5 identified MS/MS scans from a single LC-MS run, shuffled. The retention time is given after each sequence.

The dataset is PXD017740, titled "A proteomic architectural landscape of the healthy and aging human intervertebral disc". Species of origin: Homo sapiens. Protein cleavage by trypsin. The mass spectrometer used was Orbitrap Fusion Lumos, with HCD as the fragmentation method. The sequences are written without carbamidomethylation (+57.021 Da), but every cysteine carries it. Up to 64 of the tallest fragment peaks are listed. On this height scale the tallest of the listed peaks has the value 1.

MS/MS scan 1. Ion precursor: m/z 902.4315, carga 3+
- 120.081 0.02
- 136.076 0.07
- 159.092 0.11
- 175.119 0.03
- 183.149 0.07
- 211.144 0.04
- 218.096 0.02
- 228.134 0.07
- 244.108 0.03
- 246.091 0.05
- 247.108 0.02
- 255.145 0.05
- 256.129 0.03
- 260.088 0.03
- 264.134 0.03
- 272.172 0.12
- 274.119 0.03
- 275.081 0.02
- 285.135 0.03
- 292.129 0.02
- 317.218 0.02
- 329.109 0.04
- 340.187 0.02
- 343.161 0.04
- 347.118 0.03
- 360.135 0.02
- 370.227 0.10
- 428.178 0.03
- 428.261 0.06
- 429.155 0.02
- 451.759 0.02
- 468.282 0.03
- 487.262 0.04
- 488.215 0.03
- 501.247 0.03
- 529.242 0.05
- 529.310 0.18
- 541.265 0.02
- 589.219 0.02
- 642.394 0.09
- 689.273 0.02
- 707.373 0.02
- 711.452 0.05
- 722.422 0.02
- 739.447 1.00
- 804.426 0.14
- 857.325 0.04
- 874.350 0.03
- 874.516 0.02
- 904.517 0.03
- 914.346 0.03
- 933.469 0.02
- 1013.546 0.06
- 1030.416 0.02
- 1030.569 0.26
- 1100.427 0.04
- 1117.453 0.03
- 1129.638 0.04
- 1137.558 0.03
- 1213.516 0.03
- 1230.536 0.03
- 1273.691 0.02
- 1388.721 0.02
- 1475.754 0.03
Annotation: 175.119 y1 +R; 272.172 y2 +P; 428.261 y3 +K(fo); 529.310 y4 +T; 642.394 y5 +I; 739.447 y6 +P; 370.227 y6^2; 451.759 y7^2 +Y; 1030.569 y8 +Q; 1129.638 y9 +V; 1273.691 y11 +GS; 1388.721 y12 +D; 1475.754 y13 +S; 228.134 b3 +GGL; 343.161 b4 +D; 529.242 b5 +W; 689.273 b6 +C; 874.350 b8 +NA; 1117.453 b10 +GW; 1230.536 b11 +L; 255.145 y2-NH3; 722.422 y6-NH3; 1013.546 y8-NH3; 857.325 b8-NH3; 914.346 b9-NH3; 1100.427 b10-NH3; 1213.516 b11-NH3; 501.247 a5; 183.149 internal PI-CO; 211.144 internal PI; 244.108 internal GW; 260.088 internal SDG; 264.134 internal QY-CO; 275.081 internal CN; 292.129 internal QY; 347.118 internal WC; 468.282 internal PITK(fo); 136.076 imm. Y; 159.092 imm. W
Rank 1: GGLDWCNAGWLSDGSVQYPITK(fo)PR, probable, 90%
Eluted at 149.1 min

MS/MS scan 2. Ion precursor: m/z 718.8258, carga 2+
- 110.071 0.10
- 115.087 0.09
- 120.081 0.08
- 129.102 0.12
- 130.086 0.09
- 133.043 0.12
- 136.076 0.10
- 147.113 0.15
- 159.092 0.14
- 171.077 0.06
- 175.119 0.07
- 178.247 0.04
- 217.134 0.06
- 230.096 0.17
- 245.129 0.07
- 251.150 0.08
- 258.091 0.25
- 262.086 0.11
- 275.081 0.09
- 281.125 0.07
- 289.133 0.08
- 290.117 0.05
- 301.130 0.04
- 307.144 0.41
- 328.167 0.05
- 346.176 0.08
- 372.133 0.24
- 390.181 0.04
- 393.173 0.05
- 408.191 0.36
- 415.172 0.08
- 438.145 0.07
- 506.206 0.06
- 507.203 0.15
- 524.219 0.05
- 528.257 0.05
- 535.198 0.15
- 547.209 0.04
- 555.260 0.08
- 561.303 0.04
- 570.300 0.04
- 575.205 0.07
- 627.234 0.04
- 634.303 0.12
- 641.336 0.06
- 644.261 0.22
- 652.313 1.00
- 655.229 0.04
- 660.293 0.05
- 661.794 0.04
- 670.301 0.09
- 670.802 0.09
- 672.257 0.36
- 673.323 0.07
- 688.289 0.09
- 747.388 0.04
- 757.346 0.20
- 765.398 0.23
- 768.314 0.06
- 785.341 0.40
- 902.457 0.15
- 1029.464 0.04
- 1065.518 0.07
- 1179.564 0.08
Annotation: 147.113 y1 +K; 307.144 y2 +C; 408.191 y3 +T; 555.260 y4 +F; 652.313 y5 +P; 765.398 y6 +L; 902.457 y7 +H; 1065.518 y8 +Y; 1179.564 y9 +N; 670.301 y10^2 +C; 258.091 b2 +PC; 372.133 b3 +N; 535.198 b4 +Y; 672.257 b5 +H; 785.341 b6 +L; 393.173 b6^2; 1029.464 b8 +PF; 129.102 y1-H2O; 130.086 y1-NH3; 289.133 y2-H2O; 290.117 y2-NH3; 390.181 y3-H2O; 634.303 y5-H2O; 747.388 y6-H2O; 655.229 b5-NH3; 768.314 b6-NH3; 230.096 a2; 507.203 a4; 644.261 a5; 757.346 a6; 217.134 internal PF-CO; 245.129 internal PF; 251.150 internal HL; 262.086 internal TC; 275.081 internal CN; 301.130 internal YH; 328.167 internal PFT-H2O; 346.176 internal PFT; 415.172 internal NYH; 438.145 internal CNY; 506.206 internal PFTC; 528.257 internal NYHL; 575.205 internal CNYH; 110.071 imm. H; 120.081 imm. F; 133.043 imm. C(cam); 136.076 imm. Y; 670.802 y10^2 iso1
Rank 1: PCNYHLPFTCK, confident, 99%
Eluted at 105.6 min

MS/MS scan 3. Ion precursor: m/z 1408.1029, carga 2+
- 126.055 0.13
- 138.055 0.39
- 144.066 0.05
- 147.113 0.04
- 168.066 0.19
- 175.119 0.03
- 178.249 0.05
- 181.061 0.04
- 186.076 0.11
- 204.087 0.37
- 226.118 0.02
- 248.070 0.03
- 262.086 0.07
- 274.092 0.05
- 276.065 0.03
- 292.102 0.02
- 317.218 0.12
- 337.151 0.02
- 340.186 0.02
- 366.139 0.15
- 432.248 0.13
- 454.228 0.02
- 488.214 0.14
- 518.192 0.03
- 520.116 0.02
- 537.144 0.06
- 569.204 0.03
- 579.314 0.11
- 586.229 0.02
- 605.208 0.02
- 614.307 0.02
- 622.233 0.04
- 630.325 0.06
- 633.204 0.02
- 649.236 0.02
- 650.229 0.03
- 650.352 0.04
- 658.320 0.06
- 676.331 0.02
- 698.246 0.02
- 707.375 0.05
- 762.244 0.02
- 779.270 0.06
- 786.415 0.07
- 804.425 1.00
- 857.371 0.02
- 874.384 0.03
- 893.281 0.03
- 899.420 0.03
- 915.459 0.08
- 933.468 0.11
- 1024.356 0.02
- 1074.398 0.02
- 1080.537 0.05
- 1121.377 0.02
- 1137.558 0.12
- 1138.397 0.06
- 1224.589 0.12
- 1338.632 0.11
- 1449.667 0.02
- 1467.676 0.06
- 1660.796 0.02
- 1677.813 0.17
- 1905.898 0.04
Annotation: 147.113 y1 +K; 317.218 y3 +GL; 432.248 y4 +D; 579.314 y5 +F; 650.352 y6 +A; 707.375 y7 +G; 804.425 y8 +P; 933.468 y9 +E; 1080.537 y10 +F; 1137.558 y11 +G; 1224.589 y12 +S; 1338.632 y13 +N; 1467.676 y14 +E; 1677.813 y16 +PL; 1905.898 y19 +GGN; 262.086 b2 +NM(ox); 537.144 b4 +N(deam)C; 650.229 b5 +I; 779.270 b6 +E; 1024.356 b9 +MGG; 1138.397 b10 +N; 786.415 y8-H2O; 915.459 y9-H2O; 1449.667 y14-H2O; 1660.796 y16-NH3; 520.116 b4-NH3; 586.229 b5-CH4SO; 633.204 b5-NH3; 762.244 b6-NH3; 893.281 b7-NH3; 1074.398 b10-CH4SO; 1121.377 b10-NH3; 622.233 a5; 226.118 internal PGA; 248.070 internal N(deam)C-CO; 276.065 internal N(deam)C; 340.186 internal PLE; 454.228 internal NPLE; 488.214 internal PGAFD; 518.192 internal N(deam)CIE
Rank 1: NM(ox)N(deam)CIEMGGNPLENSGFEPGAFDGLK, confident, 98%
Eluted at 143.5 min

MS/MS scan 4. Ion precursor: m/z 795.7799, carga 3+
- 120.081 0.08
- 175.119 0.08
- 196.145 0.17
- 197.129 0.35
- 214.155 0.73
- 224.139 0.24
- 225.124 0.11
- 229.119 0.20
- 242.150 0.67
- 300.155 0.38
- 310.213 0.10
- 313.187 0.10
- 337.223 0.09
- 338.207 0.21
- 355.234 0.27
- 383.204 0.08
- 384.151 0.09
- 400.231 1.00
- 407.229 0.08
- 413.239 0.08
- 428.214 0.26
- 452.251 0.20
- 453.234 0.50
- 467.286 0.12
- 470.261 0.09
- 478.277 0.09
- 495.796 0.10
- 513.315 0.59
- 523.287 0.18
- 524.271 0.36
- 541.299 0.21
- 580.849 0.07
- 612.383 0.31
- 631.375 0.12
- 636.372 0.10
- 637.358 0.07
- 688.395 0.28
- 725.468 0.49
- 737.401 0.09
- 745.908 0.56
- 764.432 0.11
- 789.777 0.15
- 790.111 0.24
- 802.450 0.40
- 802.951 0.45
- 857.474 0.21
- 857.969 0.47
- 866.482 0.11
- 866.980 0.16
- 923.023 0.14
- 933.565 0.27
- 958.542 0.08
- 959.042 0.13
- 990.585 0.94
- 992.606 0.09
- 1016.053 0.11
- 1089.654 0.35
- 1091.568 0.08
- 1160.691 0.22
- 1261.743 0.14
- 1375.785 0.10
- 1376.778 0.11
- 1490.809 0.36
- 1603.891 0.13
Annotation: 175.119 y1 +R; 400.231 y4 +PAG; 513.315 y5 +L; 612.383 y6 +V; 725.468 y7 +L; 933.565 y9 +HA; 467.286 y9^2; 990.585 y10 +G; 495.796 y10^2; 1089.654 y11 +V; 1160.691 y12 +A; 580.849 y12^2; 1261.743 y13 +T; 631.375 y13^2; 1375.785 y14 +N; 688.395 y14^2; 1490.809 y15 +N(deam); 745.908 y15^2; 1603.891 y16 +I; 802.450 y16^2; 866.482 y17^2 +Q; 923.023 y18^2 +L; 958.542 y19^2 +A; 1016.053 y20^2 +N(deam); 242.150 b2 +QL; 355.234 b3 +I; 470.261 b4 +N(deam); 541.299 b5 +A; 383.204 y4-NH3; 737.401 y15-NH3^2; 857.474 y17-H2O^2; 857.969 y17-NH3^2; 224.139 b2-H2O; 225.124 b2-NH3; 337.223 b3-H2O; 338.207 b3-NH3; 452.251 b4-H2O; 453.234 b4-NH3; 523.287 b5-H2O; 524.271 b5-NH3; 636.372 b6-H2O; 637.358 b6-NH3; 764.432 b7-H2O; 214.155 a2; 789.777 prec-H2O^3; 790.111 prec-NH3^3; 229.119 internal IN(deam); 300.155 internal IN(deam)A; 310.213 internal VLP; 313.187 internal ALQ; 413.239 internal LIN(deam)A; 428.214 internal N(deam)ALQ; 802.951 y16^2 iso1; 866.980 y17^2 iso1; 959.042 y19^2 iso1; 1376.778 y14 iso1
Rank 1: QLIN(deam)ALQIN(deam)NTAVGHALVLPAGR, probable, 95%
Eluted at 134.8 min

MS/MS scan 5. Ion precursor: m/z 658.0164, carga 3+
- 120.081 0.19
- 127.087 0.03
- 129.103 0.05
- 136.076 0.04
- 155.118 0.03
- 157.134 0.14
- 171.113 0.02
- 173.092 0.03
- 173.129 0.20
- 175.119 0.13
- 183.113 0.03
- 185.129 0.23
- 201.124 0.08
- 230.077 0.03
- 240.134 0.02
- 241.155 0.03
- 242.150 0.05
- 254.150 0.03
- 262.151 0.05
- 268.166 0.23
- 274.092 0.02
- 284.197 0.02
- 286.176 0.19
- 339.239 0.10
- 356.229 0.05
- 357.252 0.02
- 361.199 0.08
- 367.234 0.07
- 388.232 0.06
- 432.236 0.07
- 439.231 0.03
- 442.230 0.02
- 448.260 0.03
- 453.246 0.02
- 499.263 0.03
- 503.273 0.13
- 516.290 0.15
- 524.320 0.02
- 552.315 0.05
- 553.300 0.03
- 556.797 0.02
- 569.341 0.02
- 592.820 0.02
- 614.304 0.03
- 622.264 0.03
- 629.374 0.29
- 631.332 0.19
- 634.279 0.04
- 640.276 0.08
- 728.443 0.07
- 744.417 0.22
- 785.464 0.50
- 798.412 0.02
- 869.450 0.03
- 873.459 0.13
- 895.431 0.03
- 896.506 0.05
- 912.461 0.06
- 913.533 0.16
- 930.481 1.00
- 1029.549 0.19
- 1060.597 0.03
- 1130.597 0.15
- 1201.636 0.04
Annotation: 175.119 y1 +R; 388.232 y3 +NV; 516.290 y4 +Q; 629.374 y5 +L; 728.443 y6 +V; 785.464 y7 +G; 1060.597 y9 +FQ; 185.129 b2 +IA; 356.229 b3 +K(carb); 569.341 b6 +GGV; 798.412 b8 +ND; 912.461 b9 +N; 499.263 y4-NH3; 453.246 b5-NH3; 552.315 b6-NH3; 895.431 b9-NH3; 157.134 a2; 120.081 imm. F
Rank 1: IAK(carb)GGVNDNFQGVLQNVR, probable, 90%
Eluted at 101.8 min